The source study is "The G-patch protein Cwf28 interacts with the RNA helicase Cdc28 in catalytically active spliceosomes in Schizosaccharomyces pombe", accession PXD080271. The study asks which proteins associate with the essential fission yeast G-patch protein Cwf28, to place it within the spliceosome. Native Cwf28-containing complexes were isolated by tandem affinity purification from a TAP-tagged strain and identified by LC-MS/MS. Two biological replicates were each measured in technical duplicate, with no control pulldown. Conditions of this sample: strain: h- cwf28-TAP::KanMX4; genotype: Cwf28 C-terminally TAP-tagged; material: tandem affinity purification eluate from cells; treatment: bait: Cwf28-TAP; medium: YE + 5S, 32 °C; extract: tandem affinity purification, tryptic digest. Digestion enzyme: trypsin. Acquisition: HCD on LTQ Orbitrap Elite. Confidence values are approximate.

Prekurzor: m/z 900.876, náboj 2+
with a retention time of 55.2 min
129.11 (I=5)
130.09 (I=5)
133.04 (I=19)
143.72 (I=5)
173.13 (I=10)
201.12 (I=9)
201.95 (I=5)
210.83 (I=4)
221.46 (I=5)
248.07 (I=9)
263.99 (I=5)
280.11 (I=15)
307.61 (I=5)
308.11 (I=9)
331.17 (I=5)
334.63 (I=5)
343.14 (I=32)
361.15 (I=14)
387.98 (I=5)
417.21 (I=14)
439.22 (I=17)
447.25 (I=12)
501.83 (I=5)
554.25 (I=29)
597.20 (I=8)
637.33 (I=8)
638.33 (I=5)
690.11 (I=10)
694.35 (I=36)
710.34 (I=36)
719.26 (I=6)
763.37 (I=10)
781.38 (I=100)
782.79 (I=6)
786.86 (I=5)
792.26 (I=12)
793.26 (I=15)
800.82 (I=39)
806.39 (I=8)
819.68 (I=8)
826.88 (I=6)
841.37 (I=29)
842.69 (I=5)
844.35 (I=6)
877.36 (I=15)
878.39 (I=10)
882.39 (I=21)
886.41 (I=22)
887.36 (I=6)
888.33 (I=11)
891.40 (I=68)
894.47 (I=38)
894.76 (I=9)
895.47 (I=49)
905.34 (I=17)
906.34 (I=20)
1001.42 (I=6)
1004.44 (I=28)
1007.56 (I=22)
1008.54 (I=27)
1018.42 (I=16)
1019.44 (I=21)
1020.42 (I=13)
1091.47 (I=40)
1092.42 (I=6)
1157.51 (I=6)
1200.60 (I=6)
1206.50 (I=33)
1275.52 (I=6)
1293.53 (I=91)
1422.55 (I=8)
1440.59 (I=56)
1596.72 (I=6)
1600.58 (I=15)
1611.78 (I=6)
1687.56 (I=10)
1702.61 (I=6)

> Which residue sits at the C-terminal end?
Residue: lysine (K).

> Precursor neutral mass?
With 1.00728 as the proton mass, (m/z − 1.00728) × 2 = 1799.737 Da.

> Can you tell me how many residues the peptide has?
15 residues.

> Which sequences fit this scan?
{"LSC[+57.0215]FSDSYMGVDYEK": "99%"}

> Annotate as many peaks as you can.
y3: 439.22
y4: 554.25
y6: 710.34
y7: 841.37
y8: 1004.44
y9: 1091.47
y10: 1206.50
y11: 1293.53
y12: 1440.59
y13^2+: 800.82
b2: 201.12
b3: 361.15
y1-NH3: 130.09
y11-H2O: 1275.52
b3-H2O: 343.14
a2: 173.13
imm C(cam): 133.04

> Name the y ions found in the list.
y3, y4, y6, y7, y8, y9, y10, y11, y12 and y13.

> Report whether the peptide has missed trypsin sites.
Count: 0.